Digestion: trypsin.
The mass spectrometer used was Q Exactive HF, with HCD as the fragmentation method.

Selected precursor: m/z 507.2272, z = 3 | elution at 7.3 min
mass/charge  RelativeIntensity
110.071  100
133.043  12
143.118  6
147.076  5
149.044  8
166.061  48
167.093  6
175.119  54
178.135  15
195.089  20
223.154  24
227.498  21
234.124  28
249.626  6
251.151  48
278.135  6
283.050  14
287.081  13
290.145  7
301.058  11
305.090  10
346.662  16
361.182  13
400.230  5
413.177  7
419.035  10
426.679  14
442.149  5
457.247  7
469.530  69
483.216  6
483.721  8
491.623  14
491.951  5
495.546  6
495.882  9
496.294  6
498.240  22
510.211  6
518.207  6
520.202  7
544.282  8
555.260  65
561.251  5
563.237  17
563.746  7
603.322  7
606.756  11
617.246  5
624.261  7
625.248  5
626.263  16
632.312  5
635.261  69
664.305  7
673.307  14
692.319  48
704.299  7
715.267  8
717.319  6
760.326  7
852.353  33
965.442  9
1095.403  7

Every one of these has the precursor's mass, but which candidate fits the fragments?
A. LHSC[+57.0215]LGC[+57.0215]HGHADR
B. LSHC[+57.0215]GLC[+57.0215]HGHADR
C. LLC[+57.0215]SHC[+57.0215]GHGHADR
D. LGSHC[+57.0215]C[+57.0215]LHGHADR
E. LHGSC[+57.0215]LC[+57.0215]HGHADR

E: LHGSC[+57.0215]LC[+57.0215]HGHADR. The b and y ion matches total 14 for A, 13 for B, 10 for C, 13 for D and 17 for E.

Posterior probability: 0.99
Annotated peaks: y1 (175.12) | y2 (290.15) | y3 (361.18) | y4 (498.24) | y4++ (249.63) | y5 (555.26) | y5++ (278.14) | y6 (692.32) | y6++ (346.66) | y7 (852.35) | y7++ (426.68) | y8 (965.44) | y9++ (563.24) | y10++ (606.76) | y11++ (635.26) | y12+++ (469.53) | b2 (251.15) | b8++ (483.22) | y11-H2O++ (626.26) | a2 (223.15) | internal HG-CO (167.09) | internal HG (195.09) | internal GSC[+57.0215]-H2O (287.08) | internal GSC[+57.0215] (305.09) | internal HGSC[+57.0215] (442.15) | imm. H (110.07) | imm. C(cam) (133.04) | b8++ M+1 (483.72)